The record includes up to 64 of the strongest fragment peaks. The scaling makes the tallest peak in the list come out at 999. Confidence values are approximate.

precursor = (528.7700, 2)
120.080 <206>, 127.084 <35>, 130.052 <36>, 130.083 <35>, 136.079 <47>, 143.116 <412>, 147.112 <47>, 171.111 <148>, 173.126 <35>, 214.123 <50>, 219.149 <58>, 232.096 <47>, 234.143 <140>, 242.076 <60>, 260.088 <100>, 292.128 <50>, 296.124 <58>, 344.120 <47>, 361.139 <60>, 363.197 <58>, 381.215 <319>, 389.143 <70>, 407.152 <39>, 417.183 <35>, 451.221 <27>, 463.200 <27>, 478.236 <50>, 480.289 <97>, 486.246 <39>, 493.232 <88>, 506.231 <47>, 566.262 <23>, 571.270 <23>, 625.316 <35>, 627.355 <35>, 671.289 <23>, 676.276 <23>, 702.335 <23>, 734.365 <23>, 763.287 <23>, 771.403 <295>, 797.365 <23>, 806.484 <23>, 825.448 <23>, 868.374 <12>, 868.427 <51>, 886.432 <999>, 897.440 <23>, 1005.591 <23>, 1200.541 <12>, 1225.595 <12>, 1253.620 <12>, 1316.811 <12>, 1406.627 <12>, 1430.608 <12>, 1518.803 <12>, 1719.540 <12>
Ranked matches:
1. AVDGSFVFSK, very high
Modified residues: none | Explained intensity: 69% | Backbone bonds with an ion: 7 of 9 | Neutral mass: 1055.525 Da
Fragment ions: y8 886.432, a2 143.116, y3 381.215, y7 771.403, immonium F 120.080, b2 171.111, y2 234.143, int. DGS 260.088, y4 480.289, int. DGS-H2O 242.076, y3-H2O 363.197, y8-H2O 868.427, int. GSF 292.128, y1 147.112, y5 627.355

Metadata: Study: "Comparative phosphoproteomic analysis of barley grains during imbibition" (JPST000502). Sample conditions: organism: Hordeum vulgare; strain: Golden Promise; material: embryo; extract: phosphopeptide enrichment (HAMMOC, titania). Digestion: trypsin. Data were collected on TripleTOF 5600.